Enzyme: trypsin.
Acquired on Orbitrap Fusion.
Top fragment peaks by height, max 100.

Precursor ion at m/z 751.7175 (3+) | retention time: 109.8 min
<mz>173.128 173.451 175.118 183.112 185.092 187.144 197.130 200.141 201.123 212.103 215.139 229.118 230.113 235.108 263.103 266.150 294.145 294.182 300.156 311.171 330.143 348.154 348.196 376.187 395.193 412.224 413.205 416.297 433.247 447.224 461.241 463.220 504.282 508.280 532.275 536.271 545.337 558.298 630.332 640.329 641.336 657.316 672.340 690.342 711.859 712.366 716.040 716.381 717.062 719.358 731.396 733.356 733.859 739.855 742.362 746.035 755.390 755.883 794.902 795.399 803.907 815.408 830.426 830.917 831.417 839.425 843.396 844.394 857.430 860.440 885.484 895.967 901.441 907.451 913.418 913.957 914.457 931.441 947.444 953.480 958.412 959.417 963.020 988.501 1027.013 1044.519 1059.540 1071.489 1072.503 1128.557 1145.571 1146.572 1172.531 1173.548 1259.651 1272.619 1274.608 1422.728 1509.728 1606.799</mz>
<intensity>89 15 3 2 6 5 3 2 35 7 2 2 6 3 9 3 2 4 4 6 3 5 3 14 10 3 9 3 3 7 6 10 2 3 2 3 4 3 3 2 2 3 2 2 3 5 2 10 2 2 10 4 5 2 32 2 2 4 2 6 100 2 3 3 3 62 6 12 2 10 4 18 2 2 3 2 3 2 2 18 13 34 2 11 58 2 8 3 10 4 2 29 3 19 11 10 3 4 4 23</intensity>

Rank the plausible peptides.
TVFDIAPSYLSAQEGEELRK
Reliability: 0.99
Runners-up: nothing close

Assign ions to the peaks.
416.297 = y3, 545.337 = y4, 731.396 = y6, 860.440 = y7, 988.501 = y8, 1059.540 = y9, 1146.572 = y10, 1259.651 = y11, 630.332 = y11 2+, 1422.728 = y12, 711.859 = y12 2+, 1509.728 = y13, 755.390 = y13 2+, 1606.799 = y14, 803.907 = y14 2+, 839.425 = y15 2+, 895.967 = y16 2+, 953.480 = y17 2+, 1027.013 = y18 2+, 201.123 = b2, 348.196 = b3, 463.220 = b4, 831.417 = b8, 200.141 = y3-NH3 2+, 1128.557 = y10-H2O, 794.902 = y14-H2O 2+, 795.399 = y14-NH3 2+, 830.426 = y15-H2O 2+, 830.917 = y15-NH3 2+, 183.112 = b2-H2O, 558.298 = b5-H2O, 173.128 = a2, 746.035 = p-NH3 3+, 185.092 = internal PS, 229.118 = internal DI, 235.108 = internal FD-CO, 263.103 = internal FD, 300.156 = internal DIA, 330.143 = internal PSY-H2O, 348.154 = internal PSY, 376.187 = internal FDI, 447.224 = internal FDIA, 461.241 = internal PSYL, 712.366 = y12 2+ M+1

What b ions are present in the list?
b2, b3, b4 and b8.

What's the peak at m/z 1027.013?
The peak at m/z 1027.013 is the ion y18 2+, which here means the last 18 residues (FDIAPSYLSAQEGEELRK), charge 2+.